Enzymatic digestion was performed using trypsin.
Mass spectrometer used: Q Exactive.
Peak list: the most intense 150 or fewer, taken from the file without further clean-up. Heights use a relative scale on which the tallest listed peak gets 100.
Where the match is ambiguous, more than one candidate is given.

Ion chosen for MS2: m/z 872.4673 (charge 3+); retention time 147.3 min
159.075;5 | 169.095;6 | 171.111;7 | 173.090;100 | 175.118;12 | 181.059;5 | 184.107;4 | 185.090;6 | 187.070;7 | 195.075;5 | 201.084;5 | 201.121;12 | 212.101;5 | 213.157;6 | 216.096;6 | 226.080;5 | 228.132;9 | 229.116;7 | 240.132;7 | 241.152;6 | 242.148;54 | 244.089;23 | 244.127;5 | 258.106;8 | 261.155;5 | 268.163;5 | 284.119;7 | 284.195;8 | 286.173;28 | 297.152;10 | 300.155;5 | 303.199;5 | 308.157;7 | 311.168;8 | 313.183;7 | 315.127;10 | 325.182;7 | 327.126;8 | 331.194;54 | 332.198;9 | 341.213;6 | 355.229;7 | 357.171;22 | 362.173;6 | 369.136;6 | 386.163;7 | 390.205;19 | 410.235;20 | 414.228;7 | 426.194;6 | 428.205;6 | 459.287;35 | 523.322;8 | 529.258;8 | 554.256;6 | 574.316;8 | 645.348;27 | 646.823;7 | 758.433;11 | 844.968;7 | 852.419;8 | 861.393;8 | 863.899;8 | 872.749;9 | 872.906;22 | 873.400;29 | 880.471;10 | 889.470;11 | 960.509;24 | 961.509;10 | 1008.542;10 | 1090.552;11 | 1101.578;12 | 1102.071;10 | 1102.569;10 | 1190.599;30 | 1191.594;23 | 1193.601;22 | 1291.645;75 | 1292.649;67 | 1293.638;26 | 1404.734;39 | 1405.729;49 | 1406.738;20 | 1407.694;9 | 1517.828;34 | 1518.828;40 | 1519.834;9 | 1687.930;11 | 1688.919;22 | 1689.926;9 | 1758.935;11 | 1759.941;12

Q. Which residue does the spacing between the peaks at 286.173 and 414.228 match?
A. gap=128.055; residue=glutamine (Q); residue mass=128.059

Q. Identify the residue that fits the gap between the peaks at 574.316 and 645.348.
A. The observed gap, 71.032, agrees with the residue mass of alanine (A), 71.037.

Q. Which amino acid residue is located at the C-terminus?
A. That is lysine (K).

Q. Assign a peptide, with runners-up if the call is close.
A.
1) TALQDAASVAGLLITTEAMIADKPSK (high, 99%)

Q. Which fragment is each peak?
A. 159.075 = int AS, 171.111 = int VA, 173.090 = b2, 185.090 = int PS, 187.070 = int DA, 201.084 = int EA, 216.096 = int QD-CO, 228.132 = int VAG, 242.148 = int LQ, 244.089 = int QD, 244.127 = int DK, 258.106 = int DAA, 268.163 = b3-H2O, 284.195 = int GLL, 286.173 = b3, 313.183 = y3-H2O, 315.127 = int QDA, 331.194 = y3, 332.198 = y3+i, 341.213 = int VAGL, 355.229 = int AGLL, 357.171 = int LQD, 386.163 = int QDAA, 414.228 = b4, 459.287 = y4, 529.258 = b5, 574.316 = y5, 645.348 = y6, 758.433 = y7, 889.470 = y8, 960.509 = y9, 961.509 = y9+i, 1008.542 = y20²⁺, 1101.578 = y22²⁺, 1102.071 = y22²⁺+i, 1102.569 = y22²⁺+2i, 1190.599 = y11, 1191.594 = y11+i, 1291.645 = y12, 1292.649 = y12+i, 1404.734 = y13, 1405.729 = y13+i, 1406.738 = y13+2i, 1517.828 = y14, 1518.828 = y14+i, 1519.834 = y14+2i, 1687.930 = y16, 1758.935 = y17, 1759.941 = y17+i

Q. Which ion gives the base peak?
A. Peak at m/z 173.090, assigned b2: the first 2 residues (TA), charge 1+.

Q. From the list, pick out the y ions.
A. y3, y4, y5, y6, y7, y8, y9, y11, y12, y13, y14, y16, y17, y20 and y22.